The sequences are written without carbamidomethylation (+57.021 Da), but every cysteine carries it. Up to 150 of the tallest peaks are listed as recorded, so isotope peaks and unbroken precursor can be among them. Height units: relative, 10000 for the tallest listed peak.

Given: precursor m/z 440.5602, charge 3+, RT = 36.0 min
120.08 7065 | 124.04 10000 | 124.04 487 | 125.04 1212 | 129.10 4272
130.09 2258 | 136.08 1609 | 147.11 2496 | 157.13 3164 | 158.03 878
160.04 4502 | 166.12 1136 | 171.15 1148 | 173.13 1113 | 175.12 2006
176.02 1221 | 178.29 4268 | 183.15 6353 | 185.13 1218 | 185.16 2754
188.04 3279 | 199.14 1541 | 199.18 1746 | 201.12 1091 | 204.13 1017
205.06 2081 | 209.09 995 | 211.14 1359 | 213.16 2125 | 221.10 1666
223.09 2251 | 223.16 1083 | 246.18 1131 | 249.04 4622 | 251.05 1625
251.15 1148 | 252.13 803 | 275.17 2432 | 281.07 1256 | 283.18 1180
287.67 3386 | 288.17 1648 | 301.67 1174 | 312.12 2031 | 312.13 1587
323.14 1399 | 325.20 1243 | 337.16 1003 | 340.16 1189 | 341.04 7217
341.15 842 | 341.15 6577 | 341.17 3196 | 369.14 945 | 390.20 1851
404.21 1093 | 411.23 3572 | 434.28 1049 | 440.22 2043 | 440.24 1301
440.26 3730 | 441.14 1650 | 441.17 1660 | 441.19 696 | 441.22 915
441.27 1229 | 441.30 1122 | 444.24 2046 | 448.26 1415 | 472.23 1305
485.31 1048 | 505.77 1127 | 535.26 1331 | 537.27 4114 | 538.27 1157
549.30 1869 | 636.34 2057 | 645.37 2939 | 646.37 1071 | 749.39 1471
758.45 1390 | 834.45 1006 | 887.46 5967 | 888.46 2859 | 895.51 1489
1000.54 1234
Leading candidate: GM(ox)PIATPVFDGAK
Certainty: 0.99
Modified residues: oxidation on M2 | Theoretical neutral mass: 1318.6591 Da | Matched intensity: 24% | Cleavages seen: 6 of 12 | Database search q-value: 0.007 | Measured neutral mass: 1318.659 Da | Stretches of unproven order: G1-M2, P3-P7, G11-A12
Labelled peaks: 120.08 imm F | 129.10 y1-H2O | 130.09 y1-NH3 | 147.11 y1 | 201.12 y2-NH3 | 205.06 b2 | 275.17 y3 | 390.20 y4 | 444.24 y9-H2O++ | 537.27 y5 | 538.27 y5 isotope | 549.30 y11-H2O++ | 636.34 y6 | 887.46 y9-H2O | 888.46 y9-H2O isotope | 1000.54 y10-H2O

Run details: The sample was obtained from Escherichia coli. The study develops and validates false-discovery-rate estimation for protein-protein interactions identified by crosslinking mass spectrometry in E. coli. In this dataset, complexes affinity-purified from E. coli K12 strains with endogenously SPA-tagged RpoB, NusG or YacL were crosslinked with the photoactivatable crosslinker sulfo-SDA. Crosslinked peptides were separated by size exclusion and acquired per fraction in duplicate injections to map the binding site of YacL on RNA polymerase. Recorded for this sample: run type: fraction series; strain: K12; material: affinity pull-down eluate from cell lysate; genotype: SPA-tagged rpoB; treatment: anti-FLAG pull-down, bait RpoB; extract: sulfo-SDA crosslinked tryptic peptides, peptide size exclusion fraction; fraction: SEC fraction 10. The peptides result from digestion with trypsin. What were the spectra measured on? Orbitrap Fusion Lumos.